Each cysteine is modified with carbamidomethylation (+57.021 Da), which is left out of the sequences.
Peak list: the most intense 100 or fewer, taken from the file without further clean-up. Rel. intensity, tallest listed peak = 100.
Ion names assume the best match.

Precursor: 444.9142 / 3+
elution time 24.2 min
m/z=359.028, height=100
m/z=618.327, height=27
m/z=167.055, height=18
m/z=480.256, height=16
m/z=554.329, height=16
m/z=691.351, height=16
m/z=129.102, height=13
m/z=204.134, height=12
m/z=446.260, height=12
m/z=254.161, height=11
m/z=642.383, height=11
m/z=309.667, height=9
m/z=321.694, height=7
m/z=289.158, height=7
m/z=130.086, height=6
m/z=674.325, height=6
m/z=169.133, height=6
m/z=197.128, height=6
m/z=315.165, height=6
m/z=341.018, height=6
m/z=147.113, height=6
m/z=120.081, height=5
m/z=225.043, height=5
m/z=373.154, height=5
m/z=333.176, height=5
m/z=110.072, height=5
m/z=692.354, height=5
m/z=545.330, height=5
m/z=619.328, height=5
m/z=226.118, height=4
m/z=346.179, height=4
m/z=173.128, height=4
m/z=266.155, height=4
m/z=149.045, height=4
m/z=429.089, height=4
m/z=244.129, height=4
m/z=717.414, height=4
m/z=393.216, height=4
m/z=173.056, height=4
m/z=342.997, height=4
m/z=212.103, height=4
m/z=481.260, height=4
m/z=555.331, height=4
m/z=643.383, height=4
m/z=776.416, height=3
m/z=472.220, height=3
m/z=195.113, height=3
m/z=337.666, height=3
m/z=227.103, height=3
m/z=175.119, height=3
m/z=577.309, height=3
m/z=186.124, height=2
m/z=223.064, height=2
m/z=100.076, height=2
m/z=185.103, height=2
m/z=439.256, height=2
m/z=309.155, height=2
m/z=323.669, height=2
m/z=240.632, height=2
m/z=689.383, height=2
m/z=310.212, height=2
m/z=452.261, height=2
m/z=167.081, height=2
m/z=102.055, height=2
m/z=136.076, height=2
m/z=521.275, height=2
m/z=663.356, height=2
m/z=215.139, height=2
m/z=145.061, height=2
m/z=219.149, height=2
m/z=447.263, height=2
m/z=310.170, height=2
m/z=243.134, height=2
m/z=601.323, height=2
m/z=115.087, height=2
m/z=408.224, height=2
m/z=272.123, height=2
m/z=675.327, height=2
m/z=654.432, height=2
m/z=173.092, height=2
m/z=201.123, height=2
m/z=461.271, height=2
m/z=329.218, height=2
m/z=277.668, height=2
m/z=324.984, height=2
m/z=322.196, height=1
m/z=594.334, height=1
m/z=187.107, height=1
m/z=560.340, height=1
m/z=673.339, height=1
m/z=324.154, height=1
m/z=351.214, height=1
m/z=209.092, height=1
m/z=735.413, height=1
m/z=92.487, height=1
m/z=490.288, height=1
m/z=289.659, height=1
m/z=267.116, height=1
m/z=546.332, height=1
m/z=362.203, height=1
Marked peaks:
- y1 +K, 147.11
- y2 +G, 204.13
- y3 +E, 333.18
- y5 +VI, 545.33
- y6 +P, 642.38
- y6^2, 321.69
- b2 +PR, 254.16
- b3 +P, 351.21
- b4 +E, 480.26
- b4^2, 240.63
- b5 +P, 577.31
- b5^2, 289.16
- b6 +N, 691.35
- b6^2, 346.18
- y1-H2O, 129.10
- y1-NH3, 130.09
- y2-H2O, 186.12
- y2-NH3, 187.11
- y3-H2O, 315.17
- b6-H2O, 673.34
- b6-NH3, 674.33
- b6-NH3^2, 337.67
- a4, 452.26
- a6, 663.36
- internal PNP, 309.16
- internal PVI, 310.21
- internal PEP, 324.15
- internal PNPV, 408.22
- internal PVIE, 439.26
- Imm-E, 102.06
- b5^2 isotope, 289.66
- y6^2 isotope, 322.20
- b4 isotope, 481.26
- y5 isotope, 546.33
- y6 isotope, 643.38
- b6-NH3 isotope, 675.33
- b6 isotope, 692.35
Best candidate: PRPEPNPVIEGK (99%)
Molecular formula: C59H97N17O18; Theoretical neutral mass: 1331.7197 Da; Precursor error: +0.8 ppm; Explained intensity: 34%; Bond coverage: 9 of 11; Neutral mass: 1331.721 Da; Order taken from the database: P1-R2, V8-I9

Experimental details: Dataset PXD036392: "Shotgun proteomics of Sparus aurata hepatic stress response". Origin (species): Sparus aurata. Digestion enzyme: trypsin. MS used: Q Exactive.